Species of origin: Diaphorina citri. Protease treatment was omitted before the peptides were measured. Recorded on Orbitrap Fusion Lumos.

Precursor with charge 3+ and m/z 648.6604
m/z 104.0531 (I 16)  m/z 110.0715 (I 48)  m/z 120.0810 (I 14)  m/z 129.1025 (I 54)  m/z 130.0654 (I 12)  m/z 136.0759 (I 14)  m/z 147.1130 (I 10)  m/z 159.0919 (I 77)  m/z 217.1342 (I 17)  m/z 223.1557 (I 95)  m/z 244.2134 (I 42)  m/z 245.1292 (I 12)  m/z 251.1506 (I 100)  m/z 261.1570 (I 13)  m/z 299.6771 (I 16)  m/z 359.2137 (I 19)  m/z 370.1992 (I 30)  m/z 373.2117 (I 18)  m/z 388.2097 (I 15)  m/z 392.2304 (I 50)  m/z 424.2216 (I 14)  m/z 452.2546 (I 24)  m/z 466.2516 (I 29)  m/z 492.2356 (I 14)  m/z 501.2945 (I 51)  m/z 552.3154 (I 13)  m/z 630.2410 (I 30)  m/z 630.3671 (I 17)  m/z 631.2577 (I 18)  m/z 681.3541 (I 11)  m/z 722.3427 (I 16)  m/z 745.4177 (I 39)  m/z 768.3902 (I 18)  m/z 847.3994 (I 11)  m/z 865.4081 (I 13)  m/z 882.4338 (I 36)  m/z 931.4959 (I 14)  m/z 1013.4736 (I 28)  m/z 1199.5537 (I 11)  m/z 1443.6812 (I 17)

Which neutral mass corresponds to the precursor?
From (m/z − 1.00728) × 3 we get 1942.959 Da.

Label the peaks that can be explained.
imm. M (104.0531) | imm. H (110.0715) | imm. F (120.0810) | y1-H2O+ (129.1025) | imm. Y (136.0759) | y1+ (147.1130) | imm. W (159.0919) | int PF-CO (217.1342) | a2+ (223.1557) | int PF (245.1292) | b2+ (251.1506) | y2+ (261.1570) | b5++ (299.6771) | b3-H2O+ (370.1992) | b6++ (373.2117) | b3+ (388.2097) | y3+ (424.2216) | b7++ (466.2516) | b4+ (501.2945) | y4+ (552.3154) | y5+ (681.3541) | y11++ (722.3427) | b6+ (745.4177) | y6+ (768.3902) | y7-NH3+ (865.4081) | y7+ (882.4338) | b7+ (931.4959) | y8+ (1013.4736) | y9+ (1199.5537) | y11+ (1443.6812)

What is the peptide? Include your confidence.
HIHLPFWMNSEKYNK [99%]

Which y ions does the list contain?
y1, y2, y3, y4, y5, y6, y7, y8, y9 and y11.

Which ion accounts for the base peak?
The ion observed at m/z 251.1506 is b2+. It represents the first 2 residues (HI), charge 1+.